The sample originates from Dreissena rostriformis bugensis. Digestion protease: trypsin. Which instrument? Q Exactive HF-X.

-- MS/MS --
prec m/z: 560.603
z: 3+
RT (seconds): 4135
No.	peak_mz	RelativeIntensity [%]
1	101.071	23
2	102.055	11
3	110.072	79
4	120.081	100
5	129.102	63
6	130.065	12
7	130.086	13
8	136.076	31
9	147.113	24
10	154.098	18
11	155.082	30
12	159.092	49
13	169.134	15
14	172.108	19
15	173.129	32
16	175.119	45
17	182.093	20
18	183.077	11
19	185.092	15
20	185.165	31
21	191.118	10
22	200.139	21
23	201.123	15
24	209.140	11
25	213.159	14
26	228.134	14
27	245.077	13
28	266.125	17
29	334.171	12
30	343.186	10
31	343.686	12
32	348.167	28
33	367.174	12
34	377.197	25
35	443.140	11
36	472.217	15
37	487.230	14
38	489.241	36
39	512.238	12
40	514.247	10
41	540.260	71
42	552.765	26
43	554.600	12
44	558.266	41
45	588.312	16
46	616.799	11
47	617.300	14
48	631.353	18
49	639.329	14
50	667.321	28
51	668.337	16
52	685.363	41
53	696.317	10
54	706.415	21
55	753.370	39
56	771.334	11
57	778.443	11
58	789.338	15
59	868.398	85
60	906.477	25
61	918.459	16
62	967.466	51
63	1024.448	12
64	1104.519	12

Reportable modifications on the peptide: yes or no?
No, none.

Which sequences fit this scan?
  QAFTGAHVDNVYMAR: very strong

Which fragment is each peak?
* 101.07 = a1
* 110.07 = Imm-H
* 120.08 = Imm-F
* 136.08 = Imm-Y
* 172.11 = a2
* 175.12 = y1
* 182.09 = b2-H2O
* 183.08 = b2-NH3
* 266.13 = internal-GAH
* 348.17 = b7-H2O++
* 367.17 = internal-TGAH
* 377.20 = y3
* 487.23 = b5-H2O
* 512.24 = b10-H2O++
* 540.26 = y4
* 552.77 = y9++
* 554.60 = prec-H2O+++
* 558.27 = b6-H2O
* 616.80 = y11++
* 617.30 = y11++ isotope
* 639.33 = y5
* 667.32 = y12++
* 696.32 = b7-NH3
* 753.37 = y6
* 868.40 = y7
* 967.47 = y8
* 1024.45 = b10-NH3
* 1104.52 = y9

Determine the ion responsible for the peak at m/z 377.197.
m/z 377.197 is y3: the last 3 residues (MAR), charge 1+.